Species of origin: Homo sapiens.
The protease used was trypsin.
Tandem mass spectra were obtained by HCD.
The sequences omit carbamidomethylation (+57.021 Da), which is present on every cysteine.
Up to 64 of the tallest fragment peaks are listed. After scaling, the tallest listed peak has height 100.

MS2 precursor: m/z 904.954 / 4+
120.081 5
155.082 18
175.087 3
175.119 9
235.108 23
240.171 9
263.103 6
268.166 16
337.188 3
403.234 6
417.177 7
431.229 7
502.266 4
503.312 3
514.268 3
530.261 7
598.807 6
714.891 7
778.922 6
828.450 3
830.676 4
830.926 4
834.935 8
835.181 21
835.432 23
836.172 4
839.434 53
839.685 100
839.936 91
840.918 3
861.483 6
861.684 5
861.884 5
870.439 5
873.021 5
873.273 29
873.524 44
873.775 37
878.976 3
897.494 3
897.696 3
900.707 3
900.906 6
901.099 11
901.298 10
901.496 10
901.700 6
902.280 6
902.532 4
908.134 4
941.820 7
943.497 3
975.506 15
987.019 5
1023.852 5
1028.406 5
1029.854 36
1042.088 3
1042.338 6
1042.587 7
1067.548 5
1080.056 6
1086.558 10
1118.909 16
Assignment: DFPGIYTTINAHQWSETVQPIMEALRDATRR
ID confidence: 99%
Runners-up: -
PTMs: none
Elemental formula: C159H246N46O49S
Theoretical neutral mass: 3615.7892 Da
Matched intensity: 58%
Backbone bonds with an ion: 16 of 30
Observed mass: 3615.787 Da
Residues the ladder does not order: D1-F2, N10-Q13, P20-R30
Labelled peaks:
120.081,imm(F)
175.119,y1+
235.108,a2+
263.103,b2+
268.166,internal PGI
417.177,b4+
431.229,internal PGIY
502.266,a5+
530.261,b5+
714.891,y12++
778.922,y13++
828.450,y14++
839.434,y29++++
839.685,y29++++ M+1
839.936,y29++++ M+2
870.439,y22+++
878.976,y15++
900.707,precursor-NH3++++
908.134,y23+++
941.820,y24+++
943.497,y16++
975.506,y25+++
987.019,y17++
1029.854,y26+++
1067.548,y27+++
1080.056,y18++
1086.558,y28+++
1118.909,y29+++